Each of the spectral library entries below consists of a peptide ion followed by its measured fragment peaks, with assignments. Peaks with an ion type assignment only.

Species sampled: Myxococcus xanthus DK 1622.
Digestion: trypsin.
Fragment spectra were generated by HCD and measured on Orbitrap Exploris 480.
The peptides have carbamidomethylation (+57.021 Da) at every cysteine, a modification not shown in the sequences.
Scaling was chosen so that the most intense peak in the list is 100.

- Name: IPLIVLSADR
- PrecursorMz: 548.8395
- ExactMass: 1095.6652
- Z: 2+
m/e & Height & ion \\
324.228 & 51 & b3 \\
361.183 & 4 & y3 \\
409.319 & 10 & a4 \\
423.299 & 18 & internal-PLIV \\
437.313 & 12 & b4 \\
448.215 & 39 & y4 \\
492.299 & 86 & y9(2+) \\
536.384 & 11 & b5 \\
561.301 & 52 & y5 \\
660.370 & 100 & y6 \\
773.453 & 96 & y7 \\
886.534 & 61 & y8 \\
983.582 & 29 & y9 \\
//
Probability correct: 0.99